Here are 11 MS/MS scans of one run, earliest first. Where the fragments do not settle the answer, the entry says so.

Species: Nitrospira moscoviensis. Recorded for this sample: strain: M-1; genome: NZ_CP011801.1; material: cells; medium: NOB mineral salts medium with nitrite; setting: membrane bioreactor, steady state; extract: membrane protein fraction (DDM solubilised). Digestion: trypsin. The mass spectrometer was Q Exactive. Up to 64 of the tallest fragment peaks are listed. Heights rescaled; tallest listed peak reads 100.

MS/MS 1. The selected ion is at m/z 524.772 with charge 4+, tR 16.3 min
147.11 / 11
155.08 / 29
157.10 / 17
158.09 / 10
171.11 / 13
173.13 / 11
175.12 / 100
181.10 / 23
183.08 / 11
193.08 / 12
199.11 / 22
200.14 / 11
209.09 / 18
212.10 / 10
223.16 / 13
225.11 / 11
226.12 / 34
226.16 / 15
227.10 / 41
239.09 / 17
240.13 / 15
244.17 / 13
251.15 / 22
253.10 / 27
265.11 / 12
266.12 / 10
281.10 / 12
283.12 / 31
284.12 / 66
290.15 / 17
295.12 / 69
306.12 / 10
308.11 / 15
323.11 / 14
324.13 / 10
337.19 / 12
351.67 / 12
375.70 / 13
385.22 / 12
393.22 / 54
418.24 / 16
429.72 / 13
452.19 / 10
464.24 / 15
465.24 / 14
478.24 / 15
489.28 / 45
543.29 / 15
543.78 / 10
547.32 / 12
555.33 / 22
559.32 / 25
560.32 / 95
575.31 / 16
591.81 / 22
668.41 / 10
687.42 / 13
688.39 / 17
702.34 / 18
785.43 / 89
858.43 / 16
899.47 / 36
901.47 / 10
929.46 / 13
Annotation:
  175.12 y1 +R
  290.15 y2 +D
  418.24 y3 +K
  489.28 y4 +A
  560.32 y5 +A
  785.43 y7 +PQ
  393.22 y7 2+
  899.47 y8 +N
  575.31 y10 2+ +HI
  227.10 b2 +(+27.99)-TP
  284.12 b3 +G
  158.09 y1-NH3
  543.29 y5-NH3
  209.09 b2-H2O
  199.11 a2
  155.08 int PG
  157.10 int GV
  200.14 int AK
  212.10 int NP
  223.16 int LH-CO
  226.12 int PQ
  251.15 int LH
  306.12 int GEH-H2O
  324.13 int GEH
What it could be:
- (+27.99)-TPGVGEHQLHINPQAAKDR: 0.85
Modified residues: formylation on the N-terminus

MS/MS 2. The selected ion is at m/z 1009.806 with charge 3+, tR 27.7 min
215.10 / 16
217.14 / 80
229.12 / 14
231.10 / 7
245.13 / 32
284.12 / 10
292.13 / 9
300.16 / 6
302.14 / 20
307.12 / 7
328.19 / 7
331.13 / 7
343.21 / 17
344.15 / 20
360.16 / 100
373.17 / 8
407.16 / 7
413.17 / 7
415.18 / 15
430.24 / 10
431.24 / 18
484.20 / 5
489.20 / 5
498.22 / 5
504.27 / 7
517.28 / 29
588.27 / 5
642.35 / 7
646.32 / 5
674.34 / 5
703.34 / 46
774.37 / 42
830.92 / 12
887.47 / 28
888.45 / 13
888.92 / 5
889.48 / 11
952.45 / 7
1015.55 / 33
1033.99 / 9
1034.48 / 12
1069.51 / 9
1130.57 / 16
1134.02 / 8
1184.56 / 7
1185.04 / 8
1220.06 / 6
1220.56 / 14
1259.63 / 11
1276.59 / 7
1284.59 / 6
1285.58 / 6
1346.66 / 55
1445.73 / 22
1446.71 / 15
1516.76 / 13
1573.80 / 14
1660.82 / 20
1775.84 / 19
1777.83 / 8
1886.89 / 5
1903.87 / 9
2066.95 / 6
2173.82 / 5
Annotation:
  343.21 y3 +PAR
  430.24 y4 +S
  517.28 y5 +S
  646.32 y6 +E
  703.34 y7 +G
  774.37 y8 +A
  887.47 y9 +L
  1015.55 y10 +K
  1130.57 y11 +D
  1259.63 y12 +E
  1346.66 y13 +S
  1445.73 y14 +V
  1516.76 y15 +A
  1573.80 y16 +G
  1660.82 y17 +S
  830.92 y17 2+
  1775.84 y18 +D
  952.45 y19 2+ +Q
  2066.95 y20 +Y
  1033.99 y20 2+
  1069.51 y21 2+ +A
  1134.02 y22 2+ +E
  1184.56 y23 2+ +T
  1220.06 y24 2+ +A
  1284.59 y25 2+ +E
  245.13 b2 +ML
  360.16 b3 +D
  588.27 b5 +VE
  1886.89 y19-NH3
  217.14 a2
  215.10 int DV
  229.12 int LD
  231.10 int TE
  284.12 int EAT-H2O
  292.13 int YQ
  300.16 int VEA
  302.14 int EAT
  328.19 int LDV
  331.13 int QDS
  344.15 int DVE
  373.17 int EDK
  407.16 int YQD
  415.18 int DVEA
  1034.48 y20 2+ isotope
  1220.56 y24 2+ isotope
What it could be:
- MLDVEATEAYQDSGAVSEDKLAGESSPAR picked at isotope +1: 0.99
Modified residues: none
Protein match: Putative Cell division protein DivIVA (NITMOv2_0633, A0A0K2G888)
Residues: 146-174

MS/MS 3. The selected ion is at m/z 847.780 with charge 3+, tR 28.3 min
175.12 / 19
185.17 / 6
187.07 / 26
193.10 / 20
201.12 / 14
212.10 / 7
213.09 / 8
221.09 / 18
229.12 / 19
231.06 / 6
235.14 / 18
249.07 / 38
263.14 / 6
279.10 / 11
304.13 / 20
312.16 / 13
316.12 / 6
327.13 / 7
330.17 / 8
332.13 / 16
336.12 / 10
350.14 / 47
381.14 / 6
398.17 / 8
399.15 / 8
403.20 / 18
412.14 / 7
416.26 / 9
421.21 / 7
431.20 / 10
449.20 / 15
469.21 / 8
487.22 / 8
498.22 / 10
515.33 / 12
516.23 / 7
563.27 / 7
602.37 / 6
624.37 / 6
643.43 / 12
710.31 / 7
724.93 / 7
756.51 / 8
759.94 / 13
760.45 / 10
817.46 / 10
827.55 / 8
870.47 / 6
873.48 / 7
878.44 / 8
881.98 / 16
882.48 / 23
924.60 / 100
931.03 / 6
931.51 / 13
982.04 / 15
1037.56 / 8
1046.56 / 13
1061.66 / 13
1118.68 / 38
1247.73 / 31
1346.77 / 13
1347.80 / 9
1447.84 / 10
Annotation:
  175.12 y1 +R
  416.26 y3 +QL
  515.33 y4 +V
  643.43 y5 +K
  756.51 y6 +L
  827.55 y7 +A
  924.60 y8 +P
  1061.66 y9 +H
  1118.68 y10 +G
  1247.73 y11 +E
  624.37 y11 2+
  1447.84 y13 +TV
  759.94 y14 2+ +A
  817.46 y15 2+ +D
  881.98 y16 2+ +E
  931.51 y17 2+ +V
  982.04 y18 2+ +T
  1046.56 y19 2+ +E
  187.07 b2 +EG
  350.14 b3 +Y
  449.20 b4 +V
  1037.56 y19-H2O 2+
  332.13 b3-H2O
  431.20 b4-H2O
  421.21 a4
  193.10 int GY-CO
  201.12 int TV
  221.09 int GY
  229.12 int VE
  235.14 int YV-CO
  263.14 int YV
  312.16 int VET-H2O
  316.12 int EDA
  330.17 int VET
  882.48 y16 2+ isotope
What it could be:
- EGYVETVEDATVEGHPALKVQLR picked at isotope +1: 0.99
Modified residues: none
Protein match: Small ribosomal subunit protein uS8 (rpsH, A0A0K2G9M0)
Residues: 42-64

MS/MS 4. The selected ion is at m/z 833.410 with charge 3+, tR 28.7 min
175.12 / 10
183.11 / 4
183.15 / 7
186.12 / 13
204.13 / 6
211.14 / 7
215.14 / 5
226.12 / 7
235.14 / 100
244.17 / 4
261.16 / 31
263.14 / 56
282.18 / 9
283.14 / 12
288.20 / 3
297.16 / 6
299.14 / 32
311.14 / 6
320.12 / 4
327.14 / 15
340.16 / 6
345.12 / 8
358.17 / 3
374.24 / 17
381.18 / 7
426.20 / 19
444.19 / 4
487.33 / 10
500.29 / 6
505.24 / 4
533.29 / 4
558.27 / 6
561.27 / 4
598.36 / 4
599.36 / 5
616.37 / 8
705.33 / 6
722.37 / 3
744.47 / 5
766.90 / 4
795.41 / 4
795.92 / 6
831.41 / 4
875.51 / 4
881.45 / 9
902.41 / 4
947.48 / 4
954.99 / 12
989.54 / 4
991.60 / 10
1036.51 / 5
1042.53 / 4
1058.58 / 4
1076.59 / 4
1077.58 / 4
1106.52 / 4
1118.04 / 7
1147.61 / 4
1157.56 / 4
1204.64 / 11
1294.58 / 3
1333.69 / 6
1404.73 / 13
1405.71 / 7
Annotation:
  204.13 y2 +GK
  261.16 y3 +G
  374.24 y4 +L
  487.33 y5 +L
  244.17 y5 2+
  616.37 y6 +E
  744.47 y7 +K
  875.51 y8 +M
  989.54 y9 +N
  1076.59 y10 +S
  1147.61 y11 +A
  1204.64 y12 +G
  1333.69 y13 +E
  1404.73 y14 +A
  766.90 y15 2+ +K
  795.41 y16 2+ +G
  881.45 y18 2+ +GD
  954.99 y19 2+ +F
  1036.51 y20 2+ +Y
  1118.04 y21 2+ +Y
  263.14 b2 +YV
  426.20 b3 +Y
  186.12 y2-H2O
  598.36 y6-H2O
  1058.58 y10-H2O
  235.14 a2
  283.14 int YF-CO
  299.14 int YY-CO
  311.14 int YF
  320.12 int FGD
  327.14 int YY
  358.17 int GDGK
  795.92 y16 2+ isotope
What it could be:
- YVYYFGDGKAEGASNMKELLGGK picked at isotope +1: 0.99
Modified residues: none
Protein match: Pyruvate, phosphate dikinase (ppdK, A0A0K2GF53)
Residues: 5-27

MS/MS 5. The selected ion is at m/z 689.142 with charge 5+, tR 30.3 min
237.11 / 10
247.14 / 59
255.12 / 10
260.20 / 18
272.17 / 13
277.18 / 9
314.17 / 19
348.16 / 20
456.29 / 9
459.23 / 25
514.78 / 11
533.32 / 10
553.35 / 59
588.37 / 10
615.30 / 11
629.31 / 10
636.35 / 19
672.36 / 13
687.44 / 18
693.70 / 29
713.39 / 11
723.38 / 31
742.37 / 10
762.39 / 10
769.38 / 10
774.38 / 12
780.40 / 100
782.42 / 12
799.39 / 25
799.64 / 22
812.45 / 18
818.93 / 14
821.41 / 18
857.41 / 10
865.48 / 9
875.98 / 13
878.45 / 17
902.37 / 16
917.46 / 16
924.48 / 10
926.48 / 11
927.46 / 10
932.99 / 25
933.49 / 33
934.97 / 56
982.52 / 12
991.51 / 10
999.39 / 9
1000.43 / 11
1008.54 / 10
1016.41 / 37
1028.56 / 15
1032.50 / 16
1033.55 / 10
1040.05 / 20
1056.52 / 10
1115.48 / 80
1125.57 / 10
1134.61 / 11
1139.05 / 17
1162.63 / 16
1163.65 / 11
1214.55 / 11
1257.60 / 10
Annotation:
  636.35 y5
  723.38 y6 +S
  780.40 y7 +G
  917.46 y8 +H
  459.23 y8 2+
  1257.60 y11 +PNE
  629.31 y11 2+
  821.41 y14 2+ +ERV
  934.97 y16 2+ +NL
  991.51 y17 2+ +L
  1040.05 y18 2+ +P
  693.70 y18 3+
  1032.50 y26 3+
  247.14 b2 +FV
  762.39 y7-H2O
  982.52 y17-H2O 2+
  314.17 int VVN(+0.98)
What it could be:
- FVVN(+0.98)GERWEEDPLNLERVPNEHGSFNSLR picked at isotope +1: 0.80
- FVVNGERWEEDPLNLERVPNEHGSFNSLR picked at isotope +2: 0.10
Protein match: CBM20 domain-containing protein (NITMOv2_3879, A0A0K2GH50)
Residues: 67-95

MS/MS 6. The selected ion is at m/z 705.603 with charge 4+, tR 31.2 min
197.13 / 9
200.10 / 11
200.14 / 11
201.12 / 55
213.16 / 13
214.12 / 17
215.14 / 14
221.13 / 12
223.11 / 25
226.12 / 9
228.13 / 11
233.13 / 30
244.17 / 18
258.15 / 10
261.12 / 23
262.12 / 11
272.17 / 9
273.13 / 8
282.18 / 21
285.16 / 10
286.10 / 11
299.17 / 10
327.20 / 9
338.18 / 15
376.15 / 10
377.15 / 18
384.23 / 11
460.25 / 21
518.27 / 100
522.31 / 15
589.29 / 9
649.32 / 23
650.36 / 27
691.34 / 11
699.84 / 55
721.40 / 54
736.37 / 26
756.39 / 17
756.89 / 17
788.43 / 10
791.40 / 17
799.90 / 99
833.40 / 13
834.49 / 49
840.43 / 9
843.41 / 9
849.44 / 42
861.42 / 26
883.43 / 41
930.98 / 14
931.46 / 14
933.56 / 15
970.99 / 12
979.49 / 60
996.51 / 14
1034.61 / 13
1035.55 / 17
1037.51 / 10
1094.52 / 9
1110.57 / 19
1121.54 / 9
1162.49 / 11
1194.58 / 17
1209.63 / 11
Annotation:
  226.12 y3 2+ +FER
  518.27 y9 2+
  649.32 y11 2+ +FD
  699.84 y12 2+ +T
  756.39 y13 2+ +I
  799.90 y14 2+ +S
  849.44 y15 2+ +V
  979.49 y17 2+ +PY
  861.42 b8
  1121.54 b10 +PY
  833.40 y7-NH3
  791.40 y14-NH3 2+
  840.43 y15-H2O 2+
  970.99 y17-NH3 2+
  282.18 b3-H2O
  843.41 b8-H2O
  197.13 int IT-H2O
  201.12 int SI
  215.14 int IT
  233.13 int PY-CO
  258.15 int SIG
  261.12 int PY
  262.12 int FN
  299.17 int IGQ
  376.15 int DPY
  377.15 int FND
  756.89 y13 2+ isotope
What it could be:
- VSIGQFNDPYVSITFDGKGGREFER picked at isotope +1: 0.85
Modified residues: none
Protein match: Protein translocase subunit SecD (secD, A0A0K2GGE0)
Residues: 282-306

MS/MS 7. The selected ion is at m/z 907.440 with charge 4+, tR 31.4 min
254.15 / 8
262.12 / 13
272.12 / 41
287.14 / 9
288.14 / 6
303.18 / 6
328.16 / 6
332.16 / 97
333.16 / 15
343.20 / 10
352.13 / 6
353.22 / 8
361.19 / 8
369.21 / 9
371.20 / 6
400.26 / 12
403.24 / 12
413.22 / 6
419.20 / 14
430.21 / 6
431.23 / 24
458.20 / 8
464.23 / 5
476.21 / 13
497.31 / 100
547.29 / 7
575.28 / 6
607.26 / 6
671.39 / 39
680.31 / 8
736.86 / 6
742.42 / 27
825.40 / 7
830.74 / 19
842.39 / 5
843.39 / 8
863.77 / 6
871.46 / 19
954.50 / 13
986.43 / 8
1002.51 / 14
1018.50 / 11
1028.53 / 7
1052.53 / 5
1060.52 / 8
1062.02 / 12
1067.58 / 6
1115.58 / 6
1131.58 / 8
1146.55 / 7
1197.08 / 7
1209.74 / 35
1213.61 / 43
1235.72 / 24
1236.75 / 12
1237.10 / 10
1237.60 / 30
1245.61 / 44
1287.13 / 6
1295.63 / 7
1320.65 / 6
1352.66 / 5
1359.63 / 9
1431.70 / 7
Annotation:
  671.39 y6
  742.42 y7 +A
  871.46 y8 +E
  1018.50 y9 +M(+15.99)
  1131.58 y10 +I
  1060.52 y19 2+
  1146.55 y21 2+ +GD
  1197.08 y22 2+ +T
  1245.61 y23 2+ +P
  830.74 y23 3+
  863.77 y24 3+ +V
  1352.66 y25 2+ +D
  332.16 b3 +SML
  431.23 b4 +V
  954.50 y9-CH4SO
  1028.53 y19-CH4SO 2+
  1213.61 y23-CH4SO 2+
  1237.10 y23-NH3 2+
  1320.65 y25-CH4SO 2+
  413.22 b4-H2O
  1295.63 b25-H2O 2+
  403.24 a4
  262.12 int GFG
  272.12 int GVD
  288.14 int VMG
  343.20 int TQL
  361.19 int GFGV
  371.20 int GVDV
  400.26 int TGKI
  419.20 int FGVD
  1237.60 y23-NH3 2+ isotope
What it could be:
- SMLVMGFGVDVPTGDTNERDSTGKIM(+15.99)EAPTQLGR picked at isotope +1: 0.85
Modified residues: oxidation on M26
Protein match: Transporter (NITMOv2_1616, A0A0K2GAS0)
Residues: 163-196

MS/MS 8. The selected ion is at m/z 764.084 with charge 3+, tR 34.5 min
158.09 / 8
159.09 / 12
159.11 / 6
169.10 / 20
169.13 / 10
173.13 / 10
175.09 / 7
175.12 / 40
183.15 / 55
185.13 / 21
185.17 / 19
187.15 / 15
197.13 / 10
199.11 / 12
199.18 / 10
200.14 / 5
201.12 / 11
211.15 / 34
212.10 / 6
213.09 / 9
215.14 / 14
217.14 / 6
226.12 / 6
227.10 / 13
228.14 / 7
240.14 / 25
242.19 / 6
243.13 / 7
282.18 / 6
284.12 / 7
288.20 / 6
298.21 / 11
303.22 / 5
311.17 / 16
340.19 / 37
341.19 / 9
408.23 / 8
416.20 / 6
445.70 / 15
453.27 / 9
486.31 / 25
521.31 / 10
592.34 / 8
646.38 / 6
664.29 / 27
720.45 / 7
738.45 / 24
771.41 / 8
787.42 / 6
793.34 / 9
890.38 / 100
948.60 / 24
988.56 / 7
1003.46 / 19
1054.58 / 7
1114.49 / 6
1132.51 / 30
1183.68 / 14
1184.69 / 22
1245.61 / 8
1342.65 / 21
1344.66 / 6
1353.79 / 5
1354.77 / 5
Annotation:
  175.12 y1 +R
  664.29 y5
  793.34 y6 +E
  890.38 y7 +P
  445.70 y7 2+
  1003.46 y8 +L
  1132.51 y9 +E
  1245.61 y10 +I
  1342.65 y11 +P
  242.19 b2 +LK
  738.45 b8
  948.60 b10 +PI
  158.09 y1-NH3
  1114.49 y9-H2O
  720.45 b8-H2O
  240.14 int PAA
  282.18 int API
  284.12 int PEG
  311.17 int PAAA
  340.19 int PIE
  408.23 int PAAAP
  453.27 int IPIE
  521.31 int PAAAPI
  159.09 Imm-W
What it could be:
- LKSVPAAAPIPIELPEGMWDR: 0.99
Modified residues: none
Protein match: DUF2934 domain-containing protein (NITMOv2_3827, A0A0K2GGZ9)
Residues: 11-31

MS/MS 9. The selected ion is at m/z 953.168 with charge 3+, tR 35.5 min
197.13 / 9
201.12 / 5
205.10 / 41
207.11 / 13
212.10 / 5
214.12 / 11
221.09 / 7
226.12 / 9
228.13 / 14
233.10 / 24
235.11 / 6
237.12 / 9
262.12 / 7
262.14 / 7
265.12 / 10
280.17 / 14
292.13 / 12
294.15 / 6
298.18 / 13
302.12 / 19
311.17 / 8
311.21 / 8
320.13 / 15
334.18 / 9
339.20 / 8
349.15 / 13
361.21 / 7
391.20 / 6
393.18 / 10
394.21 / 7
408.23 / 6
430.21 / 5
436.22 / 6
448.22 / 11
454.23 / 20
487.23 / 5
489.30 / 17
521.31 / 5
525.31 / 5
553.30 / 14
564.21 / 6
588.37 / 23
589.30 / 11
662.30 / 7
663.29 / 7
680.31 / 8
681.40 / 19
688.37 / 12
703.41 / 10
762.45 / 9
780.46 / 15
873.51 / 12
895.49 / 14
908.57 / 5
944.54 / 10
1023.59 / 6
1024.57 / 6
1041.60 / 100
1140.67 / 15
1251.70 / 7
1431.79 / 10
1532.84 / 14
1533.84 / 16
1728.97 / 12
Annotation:
  262.14 y2 +DK
  361.21 y3 +V
  489.30 y4 +K
  588.37 y5 +V
  873.51 y8 +GID
  944.54 y9 +A
  1041.60 y10 +P
  521.31 y10 2+
  1140.67 y11 +V
  1431.79 y13 +YQ
  1532.84 y14 +T
  1728.97 y16 +PV
  233.10 b2 +TM
  320.13 b3 +S
  680.31 b6 +FNV
  1023.59 y10-H2O
  1024.57 y10-NH3
  1251.70 y12-NH3
  302.12 b3-H2O
  564.21 b5-NH3
  662.30 b6-H2O
  205.10 a2
  292.13 a3
  197.13 int PV
  201.12 int VT
  207.11 int SF-CO
  212.10 int NP
  214.12 int NV
  221.09 int GY
  226.12 int PAG
  228.13 int IN
  235.11 int SF
  237.12 int TY-CO
  262.12 int FN
  265.12 int TY
  280.17 int PVT-H2O
  298.18 int PVT
  311.17 int NPV
  334.18 int GYI
  339.20 int PAGI
  349.15 int SFN
  391.20 int YIN
  393.18 int TYQ
  448.22 int SFNV
  454.23 int PAGID
  553.30 int PAGIDV
  589.30 int PVTYQ
  1533.84 y14 isotope
What it could be:
- TMSFNVGYINPVTYQVPAGIDVKVDK picked at isotope +2: 0.98
Modified residues: none
Protein match: Large ribosomal subunit protein uL6 (rplF, A0A0K2G9V7)
Residues: 102-127

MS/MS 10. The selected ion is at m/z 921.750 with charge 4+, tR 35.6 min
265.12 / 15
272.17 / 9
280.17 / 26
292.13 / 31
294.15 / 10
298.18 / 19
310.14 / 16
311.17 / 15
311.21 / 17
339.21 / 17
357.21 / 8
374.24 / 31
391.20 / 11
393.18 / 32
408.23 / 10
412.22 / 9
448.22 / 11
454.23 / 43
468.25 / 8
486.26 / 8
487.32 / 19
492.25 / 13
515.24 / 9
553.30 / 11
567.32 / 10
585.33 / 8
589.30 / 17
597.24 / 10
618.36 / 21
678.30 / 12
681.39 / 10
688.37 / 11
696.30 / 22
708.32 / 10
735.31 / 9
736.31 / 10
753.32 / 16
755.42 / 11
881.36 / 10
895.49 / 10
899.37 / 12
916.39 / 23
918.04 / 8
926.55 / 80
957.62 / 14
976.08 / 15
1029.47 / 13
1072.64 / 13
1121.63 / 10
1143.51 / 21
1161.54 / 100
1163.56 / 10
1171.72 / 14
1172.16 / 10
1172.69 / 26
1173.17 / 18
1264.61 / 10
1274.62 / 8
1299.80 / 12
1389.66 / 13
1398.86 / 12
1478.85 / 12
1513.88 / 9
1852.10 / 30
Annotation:
  374.24 y3 +NIK
  487.32 y4 +I
  957.62 y8
  1072.64 y9 +D
  1171.72 y10 +V
  1299.80 y11 +K
  1398.86 y12 +V
  1513.88 y13 +D
  1852.10 y17
  926.55 y17 2+
  976.08 y18 2+ +V
  1121.63 y20 2+ +YQ
  1172.16 y21 2+ +T
  597.24 b5
  696.30 b6 +V
  753.32 b7 +G
  916.39 b8 +Y
  1029.47 b9 +I
  1143.51 b10 +N
  357.21 y3-NH3
  918.04 y17-NH3 2+
  678.30 b6-H2O
  735.31 b7-H2O
  736.31 b7-NH3
  899.37 b8-NH3
  280.17 int PVT-H2O
  298.18 int PVT
  311.17 int NPV
  339.21 int PAGI
  391.20 int YIN
  393.18 int TYQ
  412.22 int NPVT
  454.23 int PAGID
  553.30 int PAGIDV
  589.30 int PVTYQ
What it could be:
- TM(+15.99)SFNVGYINPVTYQVPAGIDVKVDKQTIINIK picked at isotope +2: 0.98
Modified residues: oxidation on M2
Protein match: Large ribosomal subunit protein uL6 (rplF, A0A0K2G9V7)
Residues: 102-134

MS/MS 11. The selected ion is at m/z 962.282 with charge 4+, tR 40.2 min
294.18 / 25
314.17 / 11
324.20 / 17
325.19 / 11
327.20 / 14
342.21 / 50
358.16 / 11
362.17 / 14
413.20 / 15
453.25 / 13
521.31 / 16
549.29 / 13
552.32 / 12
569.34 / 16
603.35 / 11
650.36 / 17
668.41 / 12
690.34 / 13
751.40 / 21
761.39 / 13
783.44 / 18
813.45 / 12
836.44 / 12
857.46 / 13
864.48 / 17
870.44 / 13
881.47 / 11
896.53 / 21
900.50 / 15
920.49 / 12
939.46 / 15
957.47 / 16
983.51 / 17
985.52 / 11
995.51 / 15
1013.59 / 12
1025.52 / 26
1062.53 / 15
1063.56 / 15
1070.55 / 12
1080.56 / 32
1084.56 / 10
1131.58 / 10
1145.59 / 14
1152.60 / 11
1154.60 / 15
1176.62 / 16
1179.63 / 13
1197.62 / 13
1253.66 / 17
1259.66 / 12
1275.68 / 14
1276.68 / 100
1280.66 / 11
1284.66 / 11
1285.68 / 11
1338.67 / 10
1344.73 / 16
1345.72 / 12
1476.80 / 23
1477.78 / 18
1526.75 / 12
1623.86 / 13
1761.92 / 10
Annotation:
  294.18 y2 +FK
  521.31 y4 +NL
  650.36 y5 +E
  751.40 y6 +T
  864.48 y7 +L
  1080.56 y9 +SE
  1179.63 y10 +V
  1276.68 y11 +P
  1476.80 y13 +SI
  1623.86 y14 +F
  983.51 y25 3+
  342.21 b3 +NKV
  569.34 b5 +QV
  668.41 b6 +V
  783.44 b7 +D
  896.53 b8 +L
  1259.66 y11-NH3
  324.20 b3-H2O
  325.19 b3-NH3
  453.25 b4-NH3
  552.32 b5-NH3
  1275.68 b22-H2O 2+
  314.17 int VVD
  327.20 int VQV
  362.17 int FVD
  413.20 int PVSE
What it could be:
- NKVQVVDLKFVDLIGTWQHFSIPVSELTENLFK picked at isotope +2: 0.90
Modified residues: none
Protein match: Glutamine synthetase (glnA, A0A0K2G9R8)
Residues: 13-45